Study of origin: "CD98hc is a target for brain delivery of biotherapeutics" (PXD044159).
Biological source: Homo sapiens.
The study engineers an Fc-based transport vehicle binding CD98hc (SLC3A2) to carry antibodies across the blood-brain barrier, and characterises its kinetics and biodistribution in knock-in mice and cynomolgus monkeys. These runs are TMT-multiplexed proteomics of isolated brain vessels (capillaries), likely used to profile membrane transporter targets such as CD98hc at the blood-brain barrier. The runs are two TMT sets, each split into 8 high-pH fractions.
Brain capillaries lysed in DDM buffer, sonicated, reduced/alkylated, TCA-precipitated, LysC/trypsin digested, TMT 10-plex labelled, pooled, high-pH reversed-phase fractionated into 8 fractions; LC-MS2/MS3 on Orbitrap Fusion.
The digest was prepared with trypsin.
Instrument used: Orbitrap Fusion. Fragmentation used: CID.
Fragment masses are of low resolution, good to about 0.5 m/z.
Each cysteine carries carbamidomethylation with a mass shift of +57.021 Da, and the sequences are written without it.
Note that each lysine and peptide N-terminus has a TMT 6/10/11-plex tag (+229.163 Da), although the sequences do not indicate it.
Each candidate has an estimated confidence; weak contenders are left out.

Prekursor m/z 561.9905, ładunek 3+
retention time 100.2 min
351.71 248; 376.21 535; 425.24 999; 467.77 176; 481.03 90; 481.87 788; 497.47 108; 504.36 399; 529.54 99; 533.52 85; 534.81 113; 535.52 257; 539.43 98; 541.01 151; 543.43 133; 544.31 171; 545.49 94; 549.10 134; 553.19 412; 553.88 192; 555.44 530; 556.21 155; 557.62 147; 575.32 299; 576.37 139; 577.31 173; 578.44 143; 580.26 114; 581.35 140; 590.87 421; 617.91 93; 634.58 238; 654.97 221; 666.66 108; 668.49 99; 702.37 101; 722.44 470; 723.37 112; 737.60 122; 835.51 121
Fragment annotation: 425.24 (b5++); 481.87 (b6++); 376.21 (y1+); 555.44 (b7++); 722.44 (y4+); 590.87 (b8++); 504.36 (y2+); 575.32 (y3+); 351.71 (b4++); 654.97 (b9++); 576.37 (y3+ isotope); 835.51 (y5+); 723.37 (y4+ isotope); 702.37 (b4+)
Possible peptides: {"ATYHFIFAQK": "99%"}
Molecular formula: C76[13C]8H124N16[15N]2O18; Monoisotopic mass: 1682.9550 Da; Matched intensity: 58%; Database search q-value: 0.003; Source protein: Bridge-like lipid transfer protein family member 1 (BLTP1, Q2LD37); Position in protein: 486-495; Organism: Homo sapiens; Measured neutral mass: 1682.950 Da; Residues the ladder does not order: A1-H4